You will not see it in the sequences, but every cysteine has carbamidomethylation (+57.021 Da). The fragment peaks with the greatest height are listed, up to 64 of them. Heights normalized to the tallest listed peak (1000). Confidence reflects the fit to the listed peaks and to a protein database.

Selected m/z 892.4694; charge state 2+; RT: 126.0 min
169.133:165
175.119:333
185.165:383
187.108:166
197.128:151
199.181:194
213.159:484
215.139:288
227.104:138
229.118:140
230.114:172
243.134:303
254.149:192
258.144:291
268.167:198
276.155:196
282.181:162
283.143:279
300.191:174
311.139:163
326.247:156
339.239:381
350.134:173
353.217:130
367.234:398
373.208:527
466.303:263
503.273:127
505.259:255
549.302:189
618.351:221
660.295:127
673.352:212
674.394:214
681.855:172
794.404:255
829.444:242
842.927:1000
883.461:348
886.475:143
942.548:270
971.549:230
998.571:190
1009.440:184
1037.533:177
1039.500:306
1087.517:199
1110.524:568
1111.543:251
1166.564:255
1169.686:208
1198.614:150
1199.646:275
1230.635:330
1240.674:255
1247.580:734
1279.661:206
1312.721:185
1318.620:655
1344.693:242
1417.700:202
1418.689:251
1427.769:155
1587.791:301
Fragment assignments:
- y2 +EK, 276.155
- y4 +TQ, 505.259
- y5 +L, 618.351
- y8 +YEE, 1039.500
- y9 +A, 1110.524
- y10 +H, 1247.580
- y11 +A, 1318.620
- y12 +V, 1417.700
- y14 +GL, 1587.791
- y14++, 794.404
- y15++ +P, 842.927
- b2 +VP, 197.128
- b3 +G, 254.149
- b4 +L, 367.234
- b5 +V, 466.303
- b7 +AH, 674.394
- b10 +AYE, 1037.533
- b11 +E, 1166.564
- b12 +L, 1279.661
- y2-H2O, 258.144
- b13-H2O++, 681.855
- a2, 169.133
- a4, 339.239
- precursor-H2O++, 883.461
- internal LV-CO, 185.165
- internal LV, 213.159
- internal LT, 215.139
- internal TQ, 230.114
- internal EL, 243.134
- internal PGL, 268.167
Proposed sequence: VPGLVAHAYEELTQEK
Probability correct: 90%
PTMs: none
Calculated monoisotopic mass: 1782.9152 Da
Precursor mass error: +5.1 ppm
Share of listed intensity explained: 58%
Cleavages seen: 12 of 15
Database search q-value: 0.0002
Source protein: citrate synthase (unknown stereospecificity) (gltA, O66541)
Residues: 216-231
Protein's organism: Aquifex aeolicus

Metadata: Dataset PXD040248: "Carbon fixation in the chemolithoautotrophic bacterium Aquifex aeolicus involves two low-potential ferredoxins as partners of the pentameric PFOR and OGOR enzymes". organism=Aquifex aeolicus. Conditions of this sample: strain: VF5; material: cells; medium: SME mineral medium with thiosulfate under H2/CO2; time: late exponential phase; extract: total protein extract (5% SDS), S-Trap digestion. Protease used: trypsin. Spectra from Q Exactive, fragmentation method HCD.